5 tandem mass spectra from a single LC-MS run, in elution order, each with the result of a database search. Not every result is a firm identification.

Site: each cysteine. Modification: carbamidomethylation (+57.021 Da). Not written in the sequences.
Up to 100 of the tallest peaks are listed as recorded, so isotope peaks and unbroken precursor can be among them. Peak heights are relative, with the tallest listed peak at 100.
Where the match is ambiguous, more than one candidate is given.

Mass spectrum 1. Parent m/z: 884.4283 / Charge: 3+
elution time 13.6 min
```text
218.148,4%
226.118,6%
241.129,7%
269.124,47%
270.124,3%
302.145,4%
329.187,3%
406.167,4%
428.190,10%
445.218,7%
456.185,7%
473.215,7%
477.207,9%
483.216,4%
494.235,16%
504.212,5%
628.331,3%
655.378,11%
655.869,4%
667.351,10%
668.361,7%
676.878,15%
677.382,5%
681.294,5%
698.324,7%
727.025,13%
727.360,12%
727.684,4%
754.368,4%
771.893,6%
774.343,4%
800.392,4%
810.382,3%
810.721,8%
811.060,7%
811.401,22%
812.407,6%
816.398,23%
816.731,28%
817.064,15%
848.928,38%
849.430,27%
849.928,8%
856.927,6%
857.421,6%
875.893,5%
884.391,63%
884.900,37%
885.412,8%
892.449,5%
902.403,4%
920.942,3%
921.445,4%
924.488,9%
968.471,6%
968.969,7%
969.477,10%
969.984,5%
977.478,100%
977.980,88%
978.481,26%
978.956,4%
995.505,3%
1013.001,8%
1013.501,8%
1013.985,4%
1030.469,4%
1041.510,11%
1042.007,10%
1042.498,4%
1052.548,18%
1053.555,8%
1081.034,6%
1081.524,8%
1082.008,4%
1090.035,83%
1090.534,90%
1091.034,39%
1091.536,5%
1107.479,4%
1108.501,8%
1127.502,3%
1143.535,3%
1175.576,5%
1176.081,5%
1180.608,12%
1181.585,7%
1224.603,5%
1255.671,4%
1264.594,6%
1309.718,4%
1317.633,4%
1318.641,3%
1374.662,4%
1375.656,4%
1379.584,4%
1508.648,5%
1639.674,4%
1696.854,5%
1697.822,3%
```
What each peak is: 329.187 [y3 +GPR] | 667.351 [y7] | 811.401 [y9 +GS] | 924.488 [y10 +I] | 1052.548 [y12 +GA] | 1180.608 [y13 +Q] | 771.893 [y17 2+] | 800.392 [y18 2+ +G] | 1696.854 [y19 +P] | 848.928 [y19 2+] | 892.449 [y20 2+ +S] | 977.478 [y22 2+ +P[+15.9949]G] | 1013.001 [y23 2+ +A] | 1041.510 [y24 2+ +G] | 1090.035 [y25 2+ +P] | 1175.576 [y27 2+ +GN] | 816.398 [y28 3+ +P] | 302.145 [b3 +GFP] | 473.215 [b5 +GN] | 698.324 [b8 +PGA] | 920.942 [b21 2+] | 968.471 [y22-H2O 2+] | 1081.034 [y25-H2O 2+] | 456.185 [b5-NH3] | 681.294 [b8-NH3] | 445.218 [a5] | 226.118 [internal PGA] | 269.124 [internal PGN] | 483.216 [internal PGAP[+15.9949]GS] | 494.235 [internal PGNPGA] | 270.124 [internal PGN isotope] | 812.407 [y9 isotope] | 816.731 [y28 3+ isotope] | 817.064 [y28 3+ 2nd isotope] | 849.430 [y19 2+ isotope] | 849.928 [y19 2+ 2nd isotope] | 921.445 [b21 2+ isotope] | 968.969 [y22-H2O 2+ isotope] | 969.477 [y22-H2O 2+ 2nd isotope] | 969.984 [y22-H2O 2+ 3rd isotope] | 977.980 [y22 2+ isotope] | 978.481 [y22 2+ 2nd isotope] | 1013.501 [y23 2+ isotope] | 1042.007 [y24 2+ isotope] | 1053.555 [y12 isotope] | 1090.534 [y25 2+ isotope] | 1091.034 [y25 2+ 2nd isotope] | 1091.536 [y25 2+ 3rd isotope] | 1176.081 [y27 2+ isotope]
Leading candidate: GFPGNPGAP[+15.9949]GSPGPAGHQGAIGSP[+15.9949]GPAGPR (prob. 70%)

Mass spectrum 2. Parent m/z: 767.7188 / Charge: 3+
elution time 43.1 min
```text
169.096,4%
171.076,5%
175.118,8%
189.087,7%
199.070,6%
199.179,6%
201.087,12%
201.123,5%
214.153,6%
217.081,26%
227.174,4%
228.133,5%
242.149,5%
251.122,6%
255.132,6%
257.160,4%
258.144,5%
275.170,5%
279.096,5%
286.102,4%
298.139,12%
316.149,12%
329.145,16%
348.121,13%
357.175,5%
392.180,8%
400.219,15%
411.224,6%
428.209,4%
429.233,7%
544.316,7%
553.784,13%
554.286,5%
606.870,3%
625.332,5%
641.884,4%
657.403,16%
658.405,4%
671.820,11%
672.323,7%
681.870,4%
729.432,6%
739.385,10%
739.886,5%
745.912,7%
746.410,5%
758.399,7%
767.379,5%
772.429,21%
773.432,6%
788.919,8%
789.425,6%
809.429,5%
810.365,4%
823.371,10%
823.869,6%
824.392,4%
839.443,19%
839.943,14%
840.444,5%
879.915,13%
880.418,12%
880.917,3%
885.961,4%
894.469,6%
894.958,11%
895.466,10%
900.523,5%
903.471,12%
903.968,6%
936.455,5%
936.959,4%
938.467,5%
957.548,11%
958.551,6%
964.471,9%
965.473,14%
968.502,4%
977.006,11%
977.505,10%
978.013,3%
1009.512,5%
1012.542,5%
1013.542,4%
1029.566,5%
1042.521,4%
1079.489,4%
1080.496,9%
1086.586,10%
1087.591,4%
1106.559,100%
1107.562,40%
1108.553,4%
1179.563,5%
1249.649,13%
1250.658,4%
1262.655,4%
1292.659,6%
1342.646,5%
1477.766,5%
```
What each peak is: 175.118 [y1 +R] | 544.316 [y5] | 657.403 [y6 +L] | 772.429 [y7 +D] | 900.523 [y8 +K] | 957.548 [y9 +G] | 1086.586 [y10 +E] | 1249.649 [y11 +Y] | 625.332 [y11 2+] | 681.870 [y12 2+ +L] | 1477.766 [y13 +D] | 739.385 [y13 2+] | 788.919 [y14 2+ +V] | 839.443 [y15 2+ +T] | 903.471 [y16 2+ +Q] | 977.006 [y17 2+ +F] | 1042.521 [y18 2+ +M] | 217.081 [b2 +TD] | 348.121 [b3 +M] | 823.371 [b7] | 894.469 [y16-H2O 2+] | 894.958 [y16-NH3 2+] | 199.070 [b2-H2O] | 189.087 [a2] | 767.379 [p 3+] | 242.149 [internal AAV] | 298.139 [internal TVD-H2O] | 316.149 [internal TVD] | 392.180 [internal DLY] | 429.233 [internal TVDL] | 658.405 [y6 isotope] | 739.886 [y13 2+ isotope] | 773.432 [y7 isotope] | 789.425 [y14 2+ isotope] | 839.943 [y15 2+ isotope] | 840.444 [y15 2+ 2nd isotope] | 895.466 [y16-NH3 2+ isotope] | 903.968 [y16 2+ isotope] | 958.551 [y9 isotope] | 977.505 [y17 2+ isotope] | 978.013 [y17 2+ 2nd isotope] | 1087.591 [y10 isotope] | 1250.658 [y11 isotope]
Leading candidate: TDMFQTVDLYEGKDLAAVQR isolated at M+1 (prob. 90%)

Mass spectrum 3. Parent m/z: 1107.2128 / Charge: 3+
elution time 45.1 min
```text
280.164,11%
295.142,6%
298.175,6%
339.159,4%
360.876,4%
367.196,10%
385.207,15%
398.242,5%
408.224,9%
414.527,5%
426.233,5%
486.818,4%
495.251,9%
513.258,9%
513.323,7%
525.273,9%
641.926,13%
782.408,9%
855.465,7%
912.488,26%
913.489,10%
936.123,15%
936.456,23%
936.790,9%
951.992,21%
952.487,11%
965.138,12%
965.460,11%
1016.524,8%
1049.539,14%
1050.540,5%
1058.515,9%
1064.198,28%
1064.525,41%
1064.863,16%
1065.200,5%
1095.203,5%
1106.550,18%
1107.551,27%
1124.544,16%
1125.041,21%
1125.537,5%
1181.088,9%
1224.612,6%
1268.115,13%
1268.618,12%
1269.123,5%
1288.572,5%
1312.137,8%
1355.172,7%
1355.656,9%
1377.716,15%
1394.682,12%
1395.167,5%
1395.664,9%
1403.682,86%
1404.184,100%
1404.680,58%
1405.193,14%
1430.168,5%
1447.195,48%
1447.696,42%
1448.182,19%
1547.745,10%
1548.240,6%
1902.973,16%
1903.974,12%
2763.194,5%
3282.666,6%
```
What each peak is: 513.323 [y4] | 855.465 [y8] | 912.488 [y9 +G] | 1049.539 [y10 +H] | 525.273 [y10 2+] | 1377.716 [y14] | 782.408 [y15 2+ +W] | 1902.973 [y18 +PEL] | 951.992 [y18 2+] | 1016.524 [y19 2+ +E] | 1124.544 [y21 2+ +SE] | 1181.088 [y22 2+ +L] | 1224.612 [y23 2+ +S] | 1268.115 [y24 2+ +S] | 1355.172 [y26 2+ +SS] | 1447.195 [y28 2+ +SP] | 426.233 [b5] | 513.258 [b6 +S] | 1403.682 [b29 2+] | 1394.682 [y27-H2O 2+] | 1395.167 [y27-NH3 2+] | 295.142 [b4-H2O] | 408.224 [b5-H2O] | 495.251 [b6-H2O] | 280.164 [internal PSL-H2O] | 298.175 [internal PSL] | 385.207 [internal PSLS] | 913.489 [y9 isotope] | 952.487 [y18 2+ isotope] | 1050.540 [y10 isotope] | 1125.041 [y21 2+ isotope] | 1125.537 [y21 2+ 2nd isotope] | 1268.618 [y24 2+ isotope] | 1269.123 [y24 2+ 2nd isotope] | 1395.664 [y27-NH3 2+ isotope] | 1404.184 [b29 2+ isotope] | 1404.680 [b29 2+ 2nd isotope] | 1405.193 [b29 2+ 3rd isotope] | 1447.696 [y28 2+ isotope] | 1903.974 [y18 isotope]
Leading candidate: GAPSLSPSSSSLSEEPELWGGLTHGPSSAPQLR isolated at M+1 (prob. 90%)

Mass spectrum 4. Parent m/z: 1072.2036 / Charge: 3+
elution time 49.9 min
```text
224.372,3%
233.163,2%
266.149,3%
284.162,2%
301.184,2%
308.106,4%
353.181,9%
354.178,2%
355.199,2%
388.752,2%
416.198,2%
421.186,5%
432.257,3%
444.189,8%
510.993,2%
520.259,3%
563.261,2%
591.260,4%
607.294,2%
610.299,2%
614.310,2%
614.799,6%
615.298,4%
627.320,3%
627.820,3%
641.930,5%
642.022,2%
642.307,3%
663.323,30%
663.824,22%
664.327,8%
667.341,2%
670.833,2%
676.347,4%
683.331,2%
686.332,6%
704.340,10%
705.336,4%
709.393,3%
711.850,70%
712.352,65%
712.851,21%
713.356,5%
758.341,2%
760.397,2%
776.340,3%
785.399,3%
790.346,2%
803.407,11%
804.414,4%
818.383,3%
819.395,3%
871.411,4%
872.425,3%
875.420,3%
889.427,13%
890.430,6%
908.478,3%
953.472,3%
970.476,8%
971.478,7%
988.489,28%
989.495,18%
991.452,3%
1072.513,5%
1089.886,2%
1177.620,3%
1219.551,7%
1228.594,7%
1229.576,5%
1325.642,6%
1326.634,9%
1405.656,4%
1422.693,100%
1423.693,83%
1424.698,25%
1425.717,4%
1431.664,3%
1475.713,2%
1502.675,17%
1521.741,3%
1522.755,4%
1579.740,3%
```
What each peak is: 432.257 [y4] | 760.397 [y7 +AQE] | 1228.594 [y11] | 614.799 [y11 2+] | 1325.642 [y12 +P] | 663.323 [y12 2+] | 1422.693 [y13 +P] | 711.850 [y13 2+] | 1521.741 [y14 +V] | 818.383 [b9] | 889.427 [b10 +A] | 988.489 [b11 +V] | 1431.664 [b15] | 872.425 [y8-NH3] | 1405.656 [y13-NH3] | 871.411 [b10-H2O] | 970.476 [b11-H2O] | 308.106 [internal CF] | 355.199 [internal AVPS] | 421.186 [internal CFL] | 444.189 [internal PSVC] | 520.259 [internal VCFL] | 591.260 [internal PSVCF] | 704.340 [internal PSVCFL] | 615.298 [y11 2+ isotope] | 663.824 [y12 2+ isotope] | 664.327 [y12 2+ 2nd isotope] | 705.336 [internal PSVCFL isotope] | 712.352 [y13 2+ isotope] | 712.851 [y13 2+ 2nd isotope] | 713.356 [y13 2+ 3rd isotope] | 890.430 [b10 isotope] | 971.478 [b11-H2O isotope] | 989.495 [b11 isotope] | 1423.693 [y13 isotope] | 1424.698 [y13 2nd isotope] | 1522.755 [y14 isotope]
Leading candidate: VLSSSGSEAAVPSVCFLVPPPNQEAQEAVSR isolated at M+2 (prob. 90%)

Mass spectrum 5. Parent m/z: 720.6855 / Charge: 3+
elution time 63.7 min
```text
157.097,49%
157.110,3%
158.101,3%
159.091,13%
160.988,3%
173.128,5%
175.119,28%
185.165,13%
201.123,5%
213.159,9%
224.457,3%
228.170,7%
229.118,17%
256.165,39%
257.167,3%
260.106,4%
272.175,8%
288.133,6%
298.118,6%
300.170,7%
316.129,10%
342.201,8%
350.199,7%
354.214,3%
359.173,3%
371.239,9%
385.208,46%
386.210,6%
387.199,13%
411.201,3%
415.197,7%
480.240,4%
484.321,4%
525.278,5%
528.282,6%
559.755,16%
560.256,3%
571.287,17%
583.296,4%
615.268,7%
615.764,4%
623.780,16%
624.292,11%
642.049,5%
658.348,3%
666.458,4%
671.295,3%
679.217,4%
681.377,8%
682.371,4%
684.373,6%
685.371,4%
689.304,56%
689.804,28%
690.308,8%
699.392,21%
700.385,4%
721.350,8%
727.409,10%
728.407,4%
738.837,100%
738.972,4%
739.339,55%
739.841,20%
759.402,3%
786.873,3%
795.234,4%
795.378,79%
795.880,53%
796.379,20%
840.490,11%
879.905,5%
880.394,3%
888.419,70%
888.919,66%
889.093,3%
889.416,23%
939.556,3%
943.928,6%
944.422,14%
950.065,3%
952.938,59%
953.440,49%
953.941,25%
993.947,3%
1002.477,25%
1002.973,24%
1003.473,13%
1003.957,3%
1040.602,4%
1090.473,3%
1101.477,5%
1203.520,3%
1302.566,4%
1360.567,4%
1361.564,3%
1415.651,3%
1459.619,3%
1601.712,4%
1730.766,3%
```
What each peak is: 175.119 [y1 +R] | 387.199 [y3 +PD] | 699.392 [y6 +VGR] | 350.199 [y6 2+] | 559.755 [y10 2+] | 623.780 [y11 2+ +Q] | 689.304 [y12 2+ +M] | 738.837 [y13 2+ +V] | 795.378 [y14 2+ +I] | 888.419 [y15 2+ +W] | 952.938 [y16 2+ +E] | 1002.477 [y17 2+ +V] | 157.097 [b1 +[+43.0058]-L] | 256.165 [b2 +V] | 385.208 [b3 +E] | 571.287 [b4 +W] | 684.373 [b5 +I] | 157.110 [y1-H2O] | 583.296 [y5-NH3] | 681.377 [y6-H2O] | 682.371 [y6-NH3] | 1101.477 [y10-NH3] | 615.268 [y11-NH3 2+] | 1360.567 [y12-NH3] | 786.873 [y14-NH3 2+] | 879.905 [y15-NH3 2+] | 943.928 [y16-H2O 2+] | 944.422 [y16-NH3 2+] | 228.170 [a2] | 185.165 [internal IV-CO] | 201.123 [internal VE-CO] | 213.159 [internal IV] | 229.118 [internal VE] | 260.106 [internal MQ] | 272.175 [internal WI-CO] | 288.133 [internal EW-CO] | 298.118 [internal EW-H2O] | 300.170 [internal WI] | 316.129 [internal EW] | 359.173 [internal VMQ] | 415.197 [internal VEW] | 528.282 [internal VEWI] | 159.091 [Imm-W] | 158.101 [b1 isotope] | 257.167 [b2 isotope] | 386.210 [b3 isotope] | 560.256 [y10 2+ isotope] | 615.764 [y11-NH3 2+ isotope] | 685.371 [b5 isotope] | 689.804 [y12 2+ isotope] | 690.308 [y12 2+ 2nd isotope] | 739.339 [y13 2+ isotope] | 739.841 [y13 2+ 2nd isotope] | 795.880 [y14 2+ isotope] | 796.379 [y14 2+ 2nd isotope] | 888.919 [y15 2+ isotope] | 889.416 [y15 2+ 2nd isotope] | 953.440 [y16 2+ isotope] | 953.941 [y16 2+ 2nd isotope] | 1002.973 [y17 2+ isotope] | 1003.473 [y17 2+ 2nd isotope] | 1361.564 [y12-NH3 isotope]
Leading candidate: [+43.0058]-LVEWIVMQCGSDVGRPDR (prob. 90%)

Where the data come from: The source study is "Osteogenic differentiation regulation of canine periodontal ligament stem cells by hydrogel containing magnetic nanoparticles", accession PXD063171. Organism(s): Canis lupus lupus. Proteins extracted in urea/TEAB with protease inhibitor (EasyPep kit), reduced with TCEP, alkylated with iodoacetamide, digested 3 h, cleaned up, dried and resuspended in 0.1% formic acid; analysed on a Q Exactive. The sample: material: periodontal ligament stem cells. The proteins were cleaved with trypsin. MS/MS acquired on Q Exactive.